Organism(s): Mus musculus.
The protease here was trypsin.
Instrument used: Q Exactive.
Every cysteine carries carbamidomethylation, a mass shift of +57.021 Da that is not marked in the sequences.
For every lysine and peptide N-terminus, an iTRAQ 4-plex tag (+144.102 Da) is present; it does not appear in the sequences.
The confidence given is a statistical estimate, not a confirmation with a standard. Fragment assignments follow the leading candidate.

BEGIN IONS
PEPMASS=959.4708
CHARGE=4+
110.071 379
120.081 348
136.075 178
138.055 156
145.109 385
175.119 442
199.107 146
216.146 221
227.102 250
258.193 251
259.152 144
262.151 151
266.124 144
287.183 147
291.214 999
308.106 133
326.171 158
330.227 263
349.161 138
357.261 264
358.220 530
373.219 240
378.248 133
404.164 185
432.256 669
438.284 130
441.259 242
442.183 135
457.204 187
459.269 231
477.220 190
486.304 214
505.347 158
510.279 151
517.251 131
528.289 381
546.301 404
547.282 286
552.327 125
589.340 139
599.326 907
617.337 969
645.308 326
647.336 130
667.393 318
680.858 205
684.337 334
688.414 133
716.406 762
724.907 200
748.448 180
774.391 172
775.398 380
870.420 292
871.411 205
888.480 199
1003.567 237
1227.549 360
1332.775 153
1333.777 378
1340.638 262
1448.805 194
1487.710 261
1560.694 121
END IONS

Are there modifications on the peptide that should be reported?
No modification to report.

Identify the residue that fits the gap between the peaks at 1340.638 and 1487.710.
The gap comes to 147.072. The residue that fits is phenylalanine (F), residue mass 147.068.

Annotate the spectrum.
[(175.119, "y1"), (262.151, "y2"), (432.256, "y4"), (547.282, "y5"), (684.337, "y6"), (870.420, "y7"), (1227.549, "y10"), (1340.638, "y11"), (1487.710, "y12"), (216.146, "b1"), (287.183, "b2"), (358.220, "b3"), (459.269, "b4"), (546.301, "b5"), (617.337, "b6"), (716.406, "b7"), (680.858, "b13^2"), (441.259, "b4-18"), (528.289, "b5-18"), (599.326, "b6-18"), (330.227, "a3"), (589.340, "a6"), (688.414, "a7"), (199.107, "PE-28 internal"), (227.102, "PE internal"), (266.124, "HQ internal"), (308.106, "FC internal"), (326.171, "PEV internal"), (349.161, "PNH internal"), (477.220, "PNHQ internal"), (517.251, "PAPNH internal"), (645.308, "PAPNHQ internal"), (110.071, "H immonium"), (120.081, "F immonium"), (145.109, "whole tag")]

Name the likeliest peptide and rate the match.
1) AAATSAVPAPNHQPEVFCNQIFINNEWHDAVSR, probability 99%

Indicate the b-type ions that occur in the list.
b1, b2, b3, b4, b5, b6, b7 and b13.

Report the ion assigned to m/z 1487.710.
The signal at m/z 1487.710 is annotated y12: the last 12 residues (FINNEWHDAVSR), charge 1+.